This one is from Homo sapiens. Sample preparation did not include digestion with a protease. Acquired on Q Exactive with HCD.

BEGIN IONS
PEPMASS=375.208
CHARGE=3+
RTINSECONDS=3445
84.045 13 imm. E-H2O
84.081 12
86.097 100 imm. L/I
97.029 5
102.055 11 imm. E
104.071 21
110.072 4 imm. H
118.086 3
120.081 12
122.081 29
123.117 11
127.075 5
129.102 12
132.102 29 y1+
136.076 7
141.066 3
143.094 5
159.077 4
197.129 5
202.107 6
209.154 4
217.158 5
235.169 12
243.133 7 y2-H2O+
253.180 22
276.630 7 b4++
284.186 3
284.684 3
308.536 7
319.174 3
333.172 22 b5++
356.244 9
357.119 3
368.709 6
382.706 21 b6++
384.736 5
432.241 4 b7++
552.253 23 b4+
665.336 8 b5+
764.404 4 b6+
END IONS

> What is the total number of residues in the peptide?
Its length is 9 residues.

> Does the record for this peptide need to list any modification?
None to report.

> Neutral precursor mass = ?
1122.602 Da, obtained as 3 × (m/z − 1.00728).

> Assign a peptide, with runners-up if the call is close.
{"REEHIVVEL": "99%"}

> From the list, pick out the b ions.
b4, b5, b6 and b7.

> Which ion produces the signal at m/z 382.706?
The peak at m/z 382.706 comes from b6++, that is, the first 6 residues (REEHIV), charge 2+.